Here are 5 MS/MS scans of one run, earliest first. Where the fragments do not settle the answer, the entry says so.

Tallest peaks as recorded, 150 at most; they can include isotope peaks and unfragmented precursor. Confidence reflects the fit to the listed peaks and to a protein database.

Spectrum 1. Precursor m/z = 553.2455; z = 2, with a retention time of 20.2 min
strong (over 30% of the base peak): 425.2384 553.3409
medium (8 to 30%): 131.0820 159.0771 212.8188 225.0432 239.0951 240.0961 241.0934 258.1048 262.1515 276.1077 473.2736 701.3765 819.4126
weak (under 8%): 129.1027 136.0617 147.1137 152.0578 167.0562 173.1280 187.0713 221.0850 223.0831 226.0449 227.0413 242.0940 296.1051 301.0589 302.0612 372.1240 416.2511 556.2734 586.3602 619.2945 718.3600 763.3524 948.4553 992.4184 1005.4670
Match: C[+57.0215]DEDLGPATK
Confidence in the match: 0.90
Modifications: carbamidomethylation on C1
Calculated monoisotopic mass: 1104.4757 Da
Precursor error: +0.6 ppm
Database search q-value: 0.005
Species: Brucella abortus
Observed mass: 1104.476 Da
Fragment annotation: 129.10 [y1-H2O+], 147.11 [y1+], 416.25 [y4+], 473.27 [y5+], 586.36 [y6+], 701.38 [y7+]
Likely also present: TGETVDVEEK, 2+, precursor 553.77. Ions: 159.08 [b2+], 619.29 [y5+], 718.36 [y6+], 819.41 [y7+], 948.46 [y8+]

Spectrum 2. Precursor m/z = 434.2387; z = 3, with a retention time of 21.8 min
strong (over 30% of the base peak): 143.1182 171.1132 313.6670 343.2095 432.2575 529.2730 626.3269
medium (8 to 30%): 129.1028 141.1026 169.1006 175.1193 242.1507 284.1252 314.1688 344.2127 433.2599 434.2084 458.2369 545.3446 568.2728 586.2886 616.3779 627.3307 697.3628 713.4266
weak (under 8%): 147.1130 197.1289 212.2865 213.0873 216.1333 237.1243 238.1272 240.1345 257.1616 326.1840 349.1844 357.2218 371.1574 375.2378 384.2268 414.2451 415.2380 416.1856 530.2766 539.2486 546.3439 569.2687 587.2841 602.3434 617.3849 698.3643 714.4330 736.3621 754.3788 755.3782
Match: no confident match
Observed mass: 1299.694 Da
Several fragments fit a peptide of similar m/z: SKPDASPAIGTVR, 3+, precursor 433.57. Ions: 175.12 [y1+], 216.13 [b2+], 375.24 [y3+], 432.26 [y4+], 545.34 [y5+], 616.38 [y6+], 713.43 [y7+]

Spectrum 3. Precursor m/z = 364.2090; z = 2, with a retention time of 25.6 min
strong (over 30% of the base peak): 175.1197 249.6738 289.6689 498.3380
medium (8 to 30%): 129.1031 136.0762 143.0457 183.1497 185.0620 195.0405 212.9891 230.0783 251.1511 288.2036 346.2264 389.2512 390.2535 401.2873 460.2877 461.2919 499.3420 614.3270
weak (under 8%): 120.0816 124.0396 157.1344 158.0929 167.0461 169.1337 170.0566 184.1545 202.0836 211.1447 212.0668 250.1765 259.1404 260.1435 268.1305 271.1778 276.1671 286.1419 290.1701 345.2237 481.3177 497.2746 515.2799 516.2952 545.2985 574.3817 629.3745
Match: no peptide assigned
Observed mass: 726.403 Da

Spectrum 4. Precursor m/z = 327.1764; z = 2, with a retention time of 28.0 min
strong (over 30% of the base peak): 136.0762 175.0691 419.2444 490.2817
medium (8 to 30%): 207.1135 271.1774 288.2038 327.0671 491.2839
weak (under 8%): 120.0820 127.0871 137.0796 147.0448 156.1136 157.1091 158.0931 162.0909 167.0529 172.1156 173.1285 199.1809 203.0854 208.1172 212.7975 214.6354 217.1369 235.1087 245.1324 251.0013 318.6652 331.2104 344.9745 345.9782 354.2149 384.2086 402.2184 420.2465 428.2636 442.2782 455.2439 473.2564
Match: no peptide assigned
Observed mass: 652.338 Da

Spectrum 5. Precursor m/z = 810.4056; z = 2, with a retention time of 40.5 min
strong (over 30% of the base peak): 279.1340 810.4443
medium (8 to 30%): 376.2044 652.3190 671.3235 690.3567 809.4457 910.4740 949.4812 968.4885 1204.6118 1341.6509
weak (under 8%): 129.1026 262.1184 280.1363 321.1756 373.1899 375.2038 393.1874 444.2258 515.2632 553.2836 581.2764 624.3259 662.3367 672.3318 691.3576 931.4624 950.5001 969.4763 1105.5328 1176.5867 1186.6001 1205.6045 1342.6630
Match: no reliable match
Observed mass: 1618.797 Da

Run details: Material from Brucella abortus was analysed. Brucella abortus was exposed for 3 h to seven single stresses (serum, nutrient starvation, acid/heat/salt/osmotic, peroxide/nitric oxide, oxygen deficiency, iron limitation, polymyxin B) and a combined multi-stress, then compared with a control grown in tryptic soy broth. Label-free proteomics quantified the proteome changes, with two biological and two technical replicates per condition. Sample conditions: strain: 104-M; material: cells. The digest was prepared with trypsin. The spectra were recorded on Q Exactive.